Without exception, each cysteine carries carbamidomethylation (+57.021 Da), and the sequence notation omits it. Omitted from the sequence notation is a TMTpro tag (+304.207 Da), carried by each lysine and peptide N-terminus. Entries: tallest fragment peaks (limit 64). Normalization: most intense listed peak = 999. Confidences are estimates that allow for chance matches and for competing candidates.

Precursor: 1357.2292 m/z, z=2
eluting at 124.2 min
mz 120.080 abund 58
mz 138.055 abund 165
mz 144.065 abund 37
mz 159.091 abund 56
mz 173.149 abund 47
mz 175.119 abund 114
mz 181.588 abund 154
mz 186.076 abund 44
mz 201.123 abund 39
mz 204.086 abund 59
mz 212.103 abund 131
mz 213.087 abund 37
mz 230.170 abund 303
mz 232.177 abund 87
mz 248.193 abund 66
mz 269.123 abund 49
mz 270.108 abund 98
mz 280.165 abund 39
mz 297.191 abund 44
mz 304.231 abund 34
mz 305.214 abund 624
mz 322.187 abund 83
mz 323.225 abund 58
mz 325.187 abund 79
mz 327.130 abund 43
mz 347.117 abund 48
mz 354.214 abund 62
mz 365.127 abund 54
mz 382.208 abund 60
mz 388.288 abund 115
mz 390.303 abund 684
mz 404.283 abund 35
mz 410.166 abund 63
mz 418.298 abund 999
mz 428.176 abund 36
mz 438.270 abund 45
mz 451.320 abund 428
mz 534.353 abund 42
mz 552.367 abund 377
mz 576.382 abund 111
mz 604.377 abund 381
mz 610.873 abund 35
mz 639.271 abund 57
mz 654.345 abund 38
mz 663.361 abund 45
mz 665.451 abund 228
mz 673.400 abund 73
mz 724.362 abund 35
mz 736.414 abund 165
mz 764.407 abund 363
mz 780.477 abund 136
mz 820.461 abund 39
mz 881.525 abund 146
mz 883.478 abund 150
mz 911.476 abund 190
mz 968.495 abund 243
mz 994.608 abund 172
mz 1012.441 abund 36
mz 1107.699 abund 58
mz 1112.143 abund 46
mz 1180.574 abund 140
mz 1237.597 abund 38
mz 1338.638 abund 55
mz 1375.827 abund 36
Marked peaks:
b1 418.298
a1 390.303
cleaved tag 305.214
y1 451.320
b2 604.377
y2 552.367
b3 764.407
b5 968.495
y3 665.451
b4 911.476
y6 994.608
a3 736.414
a4 883.478
y5 881.525
b7 1180.574
y4 780.477
internal PN 212.103
a2 576.382
internal GPD 270.108
internal PNI 325.187
internal GPNI 382.208
y7 1107.699
imm F 120.080
imm W 159.091
b9 1338.638
internal CFG 365.127
internal GPN 269.123
internal WC 347.117
internal PNIL 438.270
internal GPDG 327.130
y2-H2O 534.353
internal PNILTD 654.345
b8 1237.597
internal PD 213.087
internal PDGTG 428.176
Peptide call: IWCFGPDGTGPNILTDITK (confidence 99%)
Explained intensity: 76% | Cleavages seen: 15 of 18 | From protein: Elongation factor 2 (Eef2, P58252) | Measured neutral mass: 2712.444 Da | Order not fixed by the main ion series: P6-D7, G10-N12

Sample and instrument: Sample organism: Mus musculus. Conditions of this sample: material: chondrocytes; extract: total protein (unenriched); fraction: 05. Protease: trypsin. For these measurements the instrument was Orbitrap Fusion Lumos.